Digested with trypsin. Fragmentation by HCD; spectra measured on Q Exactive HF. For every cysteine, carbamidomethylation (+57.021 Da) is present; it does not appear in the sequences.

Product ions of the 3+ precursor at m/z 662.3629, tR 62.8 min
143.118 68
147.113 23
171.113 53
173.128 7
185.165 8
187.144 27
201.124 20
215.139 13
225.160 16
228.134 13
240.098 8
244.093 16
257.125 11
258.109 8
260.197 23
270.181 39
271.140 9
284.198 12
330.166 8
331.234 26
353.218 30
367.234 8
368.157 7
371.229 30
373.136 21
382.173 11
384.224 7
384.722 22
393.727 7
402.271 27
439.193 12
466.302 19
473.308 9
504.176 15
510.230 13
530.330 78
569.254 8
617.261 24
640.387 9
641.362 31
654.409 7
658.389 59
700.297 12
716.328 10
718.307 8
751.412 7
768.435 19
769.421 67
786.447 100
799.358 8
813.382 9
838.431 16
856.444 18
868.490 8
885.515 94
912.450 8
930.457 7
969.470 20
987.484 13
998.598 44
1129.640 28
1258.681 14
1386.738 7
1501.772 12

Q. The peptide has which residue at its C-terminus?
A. Lysine (K).

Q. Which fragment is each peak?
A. {"y(1)": 147.11, "y(2)": 260.20, "y(3)": 331.23, "y(4)": 402.27, "y(5)": 473.31, "y(6)": 530.33, "y(7)": 658.39, "y(8)": 786.45, "y(8)++": 393.73, "y(9)": 885.52, "y(10)": 998.60, "y(11)": 1129.64, "y(12)": 1258.68, "y(14)": 1386.74, "y(15)": 1501.77, "b(2)": 171.11, "b(3)": 270.18, "b(4)": 371.23, "b(9)": 856.44, "b(10)": 987.48, "y(7)-NH3": 641.36, "y(8)-NH3": 769.42, "y(9)-NH3": 868.49, "b(4)-H2O": 353.22, "b(5)-H2O": 466.30, "b(9)-H2O": 838.43, "b(10)-H2O": 969.47, "a(2)": 143.12, "int VT-CO": 173.13, "int TI-CO": 187.14, "int VT": 201.12, "int TI": 215.14, "int VQ": 228.13, "int GAE-H2O": 240.10, "int DGA": 244.09, "int QQ": 257.13, "int GAE": 258.11, "int GAAA": 271.14, "int TID": 330.17, "int DGAE": 373.14}

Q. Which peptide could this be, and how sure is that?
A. GLVTIDGAEMLVQQGAAALK - 99%

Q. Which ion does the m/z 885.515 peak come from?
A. Peak at m/z 885.515, assigned y(9): the last 9 residues (VQQGAAALK), charge 1+.

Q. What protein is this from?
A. Shikimate dehydrogenase (NADP(+)) (aroE, P74591), residues 247 to 266.